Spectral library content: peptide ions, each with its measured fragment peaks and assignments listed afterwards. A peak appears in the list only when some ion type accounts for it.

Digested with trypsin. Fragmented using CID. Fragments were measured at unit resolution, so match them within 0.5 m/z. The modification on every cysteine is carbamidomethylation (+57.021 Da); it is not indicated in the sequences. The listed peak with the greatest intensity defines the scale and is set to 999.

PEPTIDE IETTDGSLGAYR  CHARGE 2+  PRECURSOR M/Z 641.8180
215.09 99 a2+
243.02 197 b2+
338.06 173 y2+
344.03 67 b3+
466.09 296 y4+
466.94 81 y4+ isotope
520.45 123 y10++
542.09 135 b5-H2O+
560.10 294 b5+
579.12 129 y5+
585.21 66 y11++
632.72 999 p-H2O++
666.17 72 y6+
723.16 355 y7+
724.07 169 y7+ isotope
838.10 140 y8+
839.03 79 y8+ isotope
939.08 116 y9+
940.12 72 y9+ isotope
1040.14 515 y10+
1041.20 239 y10+ isotope
Posterior probability: 99%